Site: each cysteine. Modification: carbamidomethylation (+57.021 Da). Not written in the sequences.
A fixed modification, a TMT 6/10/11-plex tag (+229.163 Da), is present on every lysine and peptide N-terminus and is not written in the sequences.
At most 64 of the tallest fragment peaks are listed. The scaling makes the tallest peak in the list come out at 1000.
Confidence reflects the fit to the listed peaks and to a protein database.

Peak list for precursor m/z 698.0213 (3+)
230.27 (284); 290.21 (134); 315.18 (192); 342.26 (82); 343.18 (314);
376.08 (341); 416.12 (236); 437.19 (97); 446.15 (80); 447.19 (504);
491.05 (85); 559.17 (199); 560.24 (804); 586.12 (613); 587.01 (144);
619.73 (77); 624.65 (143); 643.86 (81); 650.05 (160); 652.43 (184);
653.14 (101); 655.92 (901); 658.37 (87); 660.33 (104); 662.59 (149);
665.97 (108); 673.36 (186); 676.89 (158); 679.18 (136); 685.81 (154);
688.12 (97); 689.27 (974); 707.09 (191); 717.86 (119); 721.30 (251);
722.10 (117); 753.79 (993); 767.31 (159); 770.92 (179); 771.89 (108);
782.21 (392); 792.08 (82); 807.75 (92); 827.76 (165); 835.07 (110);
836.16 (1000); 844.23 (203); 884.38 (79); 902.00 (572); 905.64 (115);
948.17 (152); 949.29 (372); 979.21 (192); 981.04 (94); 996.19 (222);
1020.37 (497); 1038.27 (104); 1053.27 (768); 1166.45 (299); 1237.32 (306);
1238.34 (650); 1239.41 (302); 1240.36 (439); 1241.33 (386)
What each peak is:
290.21	y2
491.05	y8 2+ or b8 2+
559.17	y5
560.24	y15 3+
586.12	b4
587.01	b4 iso1
624.65	b10 2+
655.92	y11 2+
658.37	y6
717.86	b11 2+
753.79	y13 2+
767.31	b12 2+
782.21	b6
844.23	y7
902.00	b15 2+
Likeliest peptide: ALGDPVPTMHWVGPDDR (confidence 99%)
Mods: only the fixed ones
Mass error: +0.5 ppm
Share of listed intensity explained: 31%
Species: Mus musculus
Residues whose order the peaks leave open: A1-L2, G3-D4, P5-V6, P7-H10, G13-D15, D16-R17

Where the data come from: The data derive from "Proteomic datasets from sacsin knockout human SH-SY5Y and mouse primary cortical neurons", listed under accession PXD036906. Derived from Mus musculus. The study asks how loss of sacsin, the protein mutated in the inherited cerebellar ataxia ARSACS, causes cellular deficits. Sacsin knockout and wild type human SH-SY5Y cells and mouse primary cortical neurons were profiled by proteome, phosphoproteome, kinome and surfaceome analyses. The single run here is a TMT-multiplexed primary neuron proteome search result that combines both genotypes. Protein cleavage by trypsin. Fragmentation method: CID. MS2 resolution: low (0.5 m/z tolerance).